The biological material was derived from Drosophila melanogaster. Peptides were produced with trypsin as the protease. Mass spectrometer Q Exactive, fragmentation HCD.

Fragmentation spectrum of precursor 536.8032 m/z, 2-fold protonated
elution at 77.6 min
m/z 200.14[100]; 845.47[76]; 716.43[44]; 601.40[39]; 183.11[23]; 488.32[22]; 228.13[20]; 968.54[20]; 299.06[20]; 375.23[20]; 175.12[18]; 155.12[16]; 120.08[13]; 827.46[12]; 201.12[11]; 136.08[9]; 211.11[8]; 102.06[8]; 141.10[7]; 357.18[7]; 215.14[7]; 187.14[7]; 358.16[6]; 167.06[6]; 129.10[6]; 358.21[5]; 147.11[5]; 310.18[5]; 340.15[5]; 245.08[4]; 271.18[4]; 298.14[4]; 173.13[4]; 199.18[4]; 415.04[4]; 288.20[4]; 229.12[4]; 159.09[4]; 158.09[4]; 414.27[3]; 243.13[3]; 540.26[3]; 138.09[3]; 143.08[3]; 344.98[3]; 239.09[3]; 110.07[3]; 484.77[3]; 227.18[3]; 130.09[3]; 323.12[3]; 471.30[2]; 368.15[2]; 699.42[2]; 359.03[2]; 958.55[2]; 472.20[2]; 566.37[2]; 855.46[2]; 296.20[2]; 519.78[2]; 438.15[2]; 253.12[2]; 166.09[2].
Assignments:
* 175.12 = y1 +R
* 288.20 = y2 +I
* 375.23 = y3 +S
* 488.32 = y4 +L
* 601.40 = y5 +L
* 716.43 = y6 +D
* 845.47 = y7 +E
* 958.55 = y8 +L
* 228.13 = b2 +NL
* 357.18 = b3 +E
* 472.20 = b4 +D
* 158.09 = y1-17
* 271.18 = y2-17
* 358.21 = y3-17
* 471.30 = y4-17
* 827.46 = y7-18
* 211.11 = b2-17
* 340.15 = b3-17
* 200.14 = a2
* 173.13 = int. LS-28
* 183.11 = int. LS-18
* 199.18 = int. LL-28
* 201.12 = int. LS
* 215.14 = int. LE-28
* 227.18 = int. LL
* 229.12 = int. DL
* 243.13 = int. LE
* 245.08 = int. ED
* 358.16 = int. LED
* 102.06 = imm E
Peptide: NLEDLLSIR
Posterior probability: 0.99
Formula: C46H81N13O16; Matched intensity: 73%; Cleavages seen: 8 of 8; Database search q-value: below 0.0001; Order not fixed by the main ion series: none